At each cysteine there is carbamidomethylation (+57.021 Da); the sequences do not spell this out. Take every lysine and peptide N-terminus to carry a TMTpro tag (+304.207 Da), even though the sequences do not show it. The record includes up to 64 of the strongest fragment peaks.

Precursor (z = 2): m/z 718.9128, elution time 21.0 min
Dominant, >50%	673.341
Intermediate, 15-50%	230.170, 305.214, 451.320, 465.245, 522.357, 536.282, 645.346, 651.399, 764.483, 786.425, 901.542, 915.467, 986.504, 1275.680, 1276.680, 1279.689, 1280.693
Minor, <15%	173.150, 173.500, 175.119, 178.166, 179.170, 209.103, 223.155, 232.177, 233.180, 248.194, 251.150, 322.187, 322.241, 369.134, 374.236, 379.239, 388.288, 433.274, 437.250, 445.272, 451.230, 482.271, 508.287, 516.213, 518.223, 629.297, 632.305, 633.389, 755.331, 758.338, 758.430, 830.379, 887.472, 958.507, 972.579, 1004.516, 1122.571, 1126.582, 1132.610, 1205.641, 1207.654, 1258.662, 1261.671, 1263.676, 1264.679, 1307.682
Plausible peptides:
* CAHIEAK: 99%
Mods: only the fixed ones; Molecular formula: C50[13C]14H107N13[15N]4O17S; Theoretical neutral mass: 1435.8103 Da; Share of listed intensity explained: 68%; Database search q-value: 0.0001; Observed mass: 1435.811 Da
Labelled peaks:
y(1) +K 451.320
y(2) +A 522.357
y(3) +E 651.399
y(4) +I 764.483
y(5) +H 901.542
y(6) +A 972.579
b(1) +C 465.245
b(2) +A 536.282
b(3) +H 673.341
b(4) +I 786.425
b(5) +E 915.467
b(6) +A 986.504
y(3)-H2O 633.389
y(4)-NH3^2+ 374.236
a(1) 437.250
a(2) 508.287
a(3) 645.346
a(4) 758.430
a(5) 887.472
a(6) 958.507
AH internal 209.103
HI-CO internal 223.155
HI internal 251.150
AHI internal 322.187
AHIE internal 451.230
cleaved tag 305.214

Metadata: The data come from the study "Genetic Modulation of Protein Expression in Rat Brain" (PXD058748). organism=Rattus norvegicus. The sample: material: whole brain. Digest: trypsin. Note that the data were acquired on Orbitrap Fusion with HCD fragmentation.